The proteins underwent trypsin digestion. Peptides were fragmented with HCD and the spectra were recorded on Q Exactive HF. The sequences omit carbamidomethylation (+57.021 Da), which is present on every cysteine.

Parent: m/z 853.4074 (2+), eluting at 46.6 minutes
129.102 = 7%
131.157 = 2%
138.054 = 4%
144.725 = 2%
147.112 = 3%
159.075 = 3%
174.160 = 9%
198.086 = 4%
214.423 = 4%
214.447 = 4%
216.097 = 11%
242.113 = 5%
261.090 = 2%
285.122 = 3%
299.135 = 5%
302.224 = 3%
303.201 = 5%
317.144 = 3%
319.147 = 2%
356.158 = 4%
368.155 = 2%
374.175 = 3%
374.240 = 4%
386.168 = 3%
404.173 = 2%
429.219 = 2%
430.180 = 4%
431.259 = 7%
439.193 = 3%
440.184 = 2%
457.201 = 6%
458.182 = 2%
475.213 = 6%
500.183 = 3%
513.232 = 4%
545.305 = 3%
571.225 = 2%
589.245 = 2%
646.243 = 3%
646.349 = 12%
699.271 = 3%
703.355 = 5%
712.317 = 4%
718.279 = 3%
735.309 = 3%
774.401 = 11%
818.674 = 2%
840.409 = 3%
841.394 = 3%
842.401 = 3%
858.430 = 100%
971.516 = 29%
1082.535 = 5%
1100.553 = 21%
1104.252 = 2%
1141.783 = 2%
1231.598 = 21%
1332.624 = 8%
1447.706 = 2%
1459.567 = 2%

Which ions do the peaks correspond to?
147.112,y1
303.201,y3
374.240,y4
431.259,y5
545.305,y6
646.349,y7
858.430,y9
971.516,y10
1100.553,y11
1231.598,y12
1332.624,y13
159.075,b2
475.213,b5
129.102,y1-H2O
840.409,y9-H2O
841.394,y9-NH3
1082.535,y11-H2O
242.113,b3-H2O
356.158,b4-H2O
457.201,b5-H2O
458.182,b5-NH3
718.279,b7-NH3
198.086,int TN-H2O
216.097,int TN
261.090,int ME
299.135,int TNT-H2O
317.144,int TNT
374.175,int MEL
404.173,int STNT
842.401,y9-NH3 isotope

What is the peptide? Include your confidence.
ASTNTMELPDTNGAGVK [99%]

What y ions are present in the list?
y1, y3, y4, y5, y6, y7, y9, y10, y11, y12 and y13.